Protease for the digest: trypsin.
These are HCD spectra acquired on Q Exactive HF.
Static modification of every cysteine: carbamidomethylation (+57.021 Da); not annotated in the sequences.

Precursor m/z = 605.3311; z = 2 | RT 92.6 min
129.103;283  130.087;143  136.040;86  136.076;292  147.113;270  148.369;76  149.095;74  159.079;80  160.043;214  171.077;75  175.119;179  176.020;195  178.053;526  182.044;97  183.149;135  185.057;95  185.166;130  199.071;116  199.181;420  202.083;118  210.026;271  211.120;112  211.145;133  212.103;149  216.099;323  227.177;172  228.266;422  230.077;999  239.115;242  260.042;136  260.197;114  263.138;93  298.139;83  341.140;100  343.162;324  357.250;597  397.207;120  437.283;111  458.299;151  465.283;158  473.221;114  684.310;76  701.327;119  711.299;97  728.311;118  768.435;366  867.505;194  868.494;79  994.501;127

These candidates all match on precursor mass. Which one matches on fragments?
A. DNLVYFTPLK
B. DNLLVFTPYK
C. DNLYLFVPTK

A

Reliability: firm, 99%
Annotation:
mz,ion
147.11,y_1 +K
260.20,y_2 +L
357.25,y_3 +P
458.30,y_4 +T
768.44,y_6 +YF
867.51,y_7 +V
230.08,b_2 +DN
343.16,b_3 +L
129.10,y_1-H2O
130.09,y_1-NH3
202.08,a_2
136.08,Y immonium